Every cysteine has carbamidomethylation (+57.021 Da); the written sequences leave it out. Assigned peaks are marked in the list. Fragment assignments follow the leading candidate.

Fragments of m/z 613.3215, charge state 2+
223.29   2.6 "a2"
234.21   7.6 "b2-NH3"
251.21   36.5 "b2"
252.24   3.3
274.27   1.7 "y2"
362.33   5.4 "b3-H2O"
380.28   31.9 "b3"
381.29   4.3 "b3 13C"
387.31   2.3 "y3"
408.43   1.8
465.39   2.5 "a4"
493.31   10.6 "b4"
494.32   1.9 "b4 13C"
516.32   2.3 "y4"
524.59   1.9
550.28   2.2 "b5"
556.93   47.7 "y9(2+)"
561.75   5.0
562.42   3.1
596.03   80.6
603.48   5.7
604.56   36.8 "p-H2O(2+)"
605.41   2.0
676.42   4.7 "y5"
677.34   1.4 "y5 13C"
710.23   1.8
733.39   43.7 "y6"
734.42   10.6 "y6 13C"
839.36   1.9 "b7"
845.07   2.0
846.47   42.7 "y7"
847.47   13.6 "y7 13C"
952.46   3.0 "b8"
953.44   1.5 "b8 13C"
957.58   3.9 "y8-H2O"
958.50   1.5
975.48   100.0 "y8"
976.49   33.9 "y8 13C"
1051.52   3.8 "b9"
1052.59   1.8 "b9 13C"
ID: LHEIGCEIVR - firm
PTMs: only the fixed ones; Molecular formula: C52H88N16O16S; Monoisotopic mass: 1224.6285 Da; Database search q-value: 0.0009; Measured neutral mass: 1224.628 Da; Residues the ladder does not order: none

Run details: Species listed for the study: Synechococcus sp. and Picosynechococcus sp. PCC 7002. The sample: strain: PCC 7002; material: cells; medium: A+ medium, 37 °C, continuous light; treatment: biotin-phenol 2.5 mM 30 min then H2O2 10 mM 1 min (APEX2 labelling); extract: streptavidin enrichment of biotinylated proteins, on-bead trypsin digest. The digestion used trypsin. Instrument = Q Exactive HF-X. MS2 resolution: low (0.5 m/z tolerance).